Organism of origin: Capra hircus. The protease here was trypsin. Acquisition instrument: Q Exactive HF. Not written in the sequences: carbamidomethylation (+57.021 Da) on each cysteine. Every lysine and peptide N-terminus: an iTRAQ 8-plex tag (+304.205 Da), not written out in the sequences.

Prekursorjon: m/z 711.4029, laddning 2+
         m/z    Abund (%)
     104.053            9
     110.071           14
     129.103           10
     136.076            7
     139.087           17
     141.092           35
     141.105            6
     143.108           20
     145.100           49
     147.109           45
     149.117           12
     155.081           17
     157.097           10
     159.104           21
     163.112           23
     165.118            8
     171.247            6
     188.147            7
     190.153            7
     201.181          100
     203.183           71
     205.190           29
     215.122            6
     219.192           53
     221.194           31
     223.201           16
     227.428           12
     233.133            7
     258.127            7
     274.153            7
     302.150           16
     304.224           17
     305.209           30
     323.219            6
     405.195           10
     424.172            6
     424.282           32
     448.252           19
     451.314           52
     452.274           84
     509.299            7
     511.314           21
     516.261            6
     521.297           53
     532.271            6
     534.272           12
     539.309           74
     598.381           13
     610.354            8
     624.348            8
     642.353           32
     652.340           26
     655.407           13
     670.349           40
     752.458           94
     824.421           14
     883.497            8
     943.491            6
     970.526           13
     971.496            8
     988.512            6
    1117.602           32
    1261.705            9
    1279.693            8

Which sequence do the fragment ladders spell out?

The uncharged mass of the precursor at m/z 711.4029 (2+) is 1420.791 Da.

y-ion ladder, read starting at the C-terminus, from H2O plus a proton (19.018):
y1 451.314: +432.296 = K(+304.21)
y2 598.381: +147.067 = F
y3 655.407: +57.026 = G
y4 752.458: +97.051 = P
y5 883.497: +131.039 = M
y6 970.526: +87.029 = S
Final y -> MH+: 451.27 = F with the terminal +304.21

For the b series, read from the N-terminus and start from a proton (1.007):
b1 452.274: +451.267 = F with the terminal +304.21
b2 539.309: +87.035 = S
b3 670.349: +131.040 = M
b5 824.421: +154.072 = a mass that would fit G + P
b6 971.496: +147.075 = F
Going from the last b ion to the whole peptide (MH+ minus water): 432.29 = K(+304.21)

This spectrum was matched to FSMPGFK, which has a computed mass of 1420.800 Da.

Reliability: secure
Fragment matches:
451.314  y1+
598.381  y2+
655.407  y3+
752.458  y4+
883.497  y5+
970.526  y6+
452.274  b1+
539.309  b2+
670.349  b3+
824.421  b5+
971.496  b6+
521.297  b2-H2O+
652.340  b3-H2O+
424.282  a1+
511.314  a2+
642.353  a3+
943.491  a6+
155.081  internal-PG
302.150  internal-PGF
104.053  imm M
305.209  tag ion